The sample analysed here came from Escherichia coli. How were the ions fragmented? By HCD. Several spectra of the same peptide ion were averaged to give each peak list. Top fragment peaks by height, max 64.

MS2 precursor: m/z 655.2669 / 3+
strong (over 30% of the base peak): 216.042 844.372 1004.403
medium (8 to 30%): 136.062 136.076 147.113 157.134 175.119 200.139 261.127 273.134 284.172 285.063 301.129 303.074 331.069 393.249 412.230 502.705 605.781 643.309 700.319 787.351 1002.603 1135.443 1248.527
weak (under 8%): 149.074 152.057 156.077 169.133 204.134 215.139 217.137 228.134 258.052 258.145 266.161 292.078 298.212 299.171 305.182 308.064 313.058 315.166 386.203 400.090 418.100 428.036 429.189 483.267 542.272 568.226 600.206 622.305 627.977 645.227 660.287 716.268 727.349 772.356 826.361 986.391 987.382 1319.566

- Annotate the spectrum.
  - y1, 147.113
- y2, 284.172
- y4, 412.230
- y5, 483.267
- y7, 700.319
- y8, 787.351
- y9, 844.372
- y10, 1004.403
- y10++, 502.705
- y11, 1135.443
- y11++, 568.226
- y12, 1248.527
- y13, 1319.566
- y13++, 660.287
- b2, 331.069
- b3, 418.100
- b5, 645.227
- b6, 716.268
- y2-H2O, 266.161
- y9-H2O, 826.361
- y10-H2O, 986.391
- y10-NH3, 987.382
- b2-H2O, 313.058
- b3-H2O, 400.090
- a1, 216.042
- a2, 303.074
- int. NI-CO, 200.139
- int. NI, 228.134
- int. MC(+57.02), 292.078
- int. IAL, 298.212
- int. NIA, 299.171
- int. SNI, 315.166
- int. SNIA, 386.203
- imm(Y), 136.076

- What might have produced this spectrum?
    Y(+79.97)SSNIALMC(+57.02)GSGC(+57.02)AGAHK (0.90)
  YS(+79.97)SNIALMC(+57.02)GSGC(+57.02)AGAHK (0.05)
Same sequence; the site is what is uncertain.

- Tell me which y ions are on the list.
  y1, y2, y4, y5, y7, y8, y9, y10, y11, y12 and y13.

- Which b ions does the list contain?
  b2, b3, b5 and b6.

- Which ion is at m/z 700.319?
  For m/z 700.319, the assignment is y7: the last 7 residues (GCAGAHK), charge 1+.

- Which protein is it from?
  Pyruvate dehydrogenase [ubiquinone] (poxB, P07003), residues 200 to 217.